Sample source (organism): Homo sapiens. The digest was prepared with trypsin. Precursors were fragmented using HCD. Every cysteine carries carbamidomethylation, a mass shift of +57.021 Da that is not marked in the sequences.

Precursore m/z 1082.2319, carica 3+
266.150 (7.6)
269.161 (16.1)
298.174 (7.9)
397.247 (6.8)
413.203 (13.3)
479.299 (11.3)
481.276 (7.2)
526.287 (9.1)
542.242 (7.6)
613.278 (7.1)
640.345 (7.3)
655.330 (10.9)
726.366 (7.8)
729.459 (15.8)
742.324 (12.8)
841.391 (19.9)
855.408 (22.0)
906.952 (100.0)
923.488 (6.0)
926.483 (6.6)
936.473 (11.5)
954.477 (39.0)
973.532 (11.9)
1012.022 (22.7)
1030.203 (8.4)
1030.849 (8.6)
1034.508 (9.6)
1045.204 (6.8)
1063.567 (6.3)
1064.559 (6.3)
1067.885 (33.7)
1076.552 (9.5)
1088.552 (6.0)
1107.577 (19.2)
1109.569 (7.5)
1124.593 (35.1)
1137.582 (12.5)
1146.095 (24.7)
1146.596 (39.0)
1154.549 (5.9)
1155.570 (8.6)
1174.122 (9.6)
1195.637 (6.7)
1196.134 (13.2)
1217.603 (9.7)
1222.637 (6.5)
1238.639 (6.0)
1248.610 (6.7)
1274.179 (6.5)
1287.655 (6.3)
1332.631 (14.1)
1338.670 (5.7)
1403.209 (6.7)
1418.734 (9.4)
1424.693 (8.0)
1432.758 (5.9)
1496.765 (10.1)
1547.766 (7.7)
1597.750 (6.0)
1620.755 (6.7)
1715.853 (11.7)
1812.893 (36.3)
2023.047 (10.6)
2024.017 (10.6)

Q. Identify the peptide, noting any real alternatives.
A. LPSVEEAEVPK(+43.01)PLPPASKDEDEDIQSILR
Est. probability: 90%

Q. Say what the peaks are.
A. 266.150 int(PPA), 269.161 int(PK(+43.01)), 298.174 b_3+, 397.247 b_4+, 413.203 int(PSVE), 479.299 int(PK(+43.01)PL), 481.276 int(PPASK), 526.287 b_5+, 542.242 int(PSVEE), 613.278 int(PSVEEA), 655.330 b_6+, 726.366 b_7+, 729.459 y_6+, 855.408 b_8+, 906.952 y_16++, 926.483 a_9+, 936.473 b_9-H2O+, 954.477 b_9+, 973.532 y_8+, 1012.022 y_18++, 1076.552 precursor-NH3+++, 1088.552 y_9+, 1137.582 y_20-NH3++, 1146.095 y_20++, 1146.596 y_20++ iso1, 1195.637 y_21++, 1196.134 y_21++ iso1, 1217.603 y_10+, 1222.637 b_11+, 1332.631 y_11+, 1424.693 y_25++, 1432.758 b_13+, 1547.766 y_13+, 1715.853 y_15+, 1812.893 y_16+, 2023.047 y_18+

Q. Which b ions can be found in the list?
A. b3, b4, b5, b6, b7, b8, b9, b11 and b13.